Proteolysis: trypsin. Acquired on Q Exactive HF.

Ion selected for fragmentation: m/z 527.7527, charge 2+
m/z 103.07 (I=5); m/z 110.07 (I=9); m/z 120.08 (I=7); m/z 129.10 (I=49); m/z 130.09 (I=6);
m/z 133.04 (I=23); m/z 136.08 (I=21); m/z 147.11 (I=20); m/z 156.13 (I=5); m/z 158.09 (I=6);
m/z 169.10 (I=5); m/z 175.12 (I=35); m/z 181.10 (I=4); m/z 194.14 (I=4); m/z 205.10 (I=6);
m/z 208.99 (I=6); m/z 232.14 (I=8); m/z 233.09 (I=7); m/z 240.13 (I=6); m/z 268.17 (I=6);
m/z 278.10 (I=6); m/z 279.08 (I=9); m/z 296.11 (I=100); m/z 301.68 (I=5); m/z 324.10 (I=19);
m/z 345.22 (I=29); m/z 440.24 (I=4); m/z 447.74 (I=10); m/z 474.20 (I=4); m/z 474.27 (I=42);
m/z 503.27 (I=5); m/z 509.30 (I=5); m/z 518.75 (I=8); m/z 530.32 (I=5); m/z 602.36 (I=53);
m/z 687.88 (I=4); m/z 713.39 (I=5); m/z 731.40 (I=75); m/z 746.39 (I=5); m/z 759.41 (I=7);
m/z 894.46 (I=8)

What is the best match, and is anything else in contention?
1) C[+57.0215]YEKELGR - secure, 99%

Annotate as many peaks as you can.
296.11 = a(2); 731.40 = y(6); 602.36 = y(5); 474.27 = y(4); 175.12 = y(1); 345.22 = y(3); 133.04 = a(1); 136.08 = imm Y; 324.10 = b(2); 447.74 = y(7)²⁺; 232.14 = y(2); 518.75 = precursor-H2O²⁺; 158.09 = y(1)-NH3; 301.68 = y(5)²⁺; 713.39 = y(6)-H2O

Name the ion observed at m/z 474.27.
m/z 474.27: y(4), the last 4 residues (ELGR), charge 1+.

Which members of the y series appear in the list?
y1, y2, y3, y4, y5, y6 and y7.

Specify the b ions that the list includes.
b2.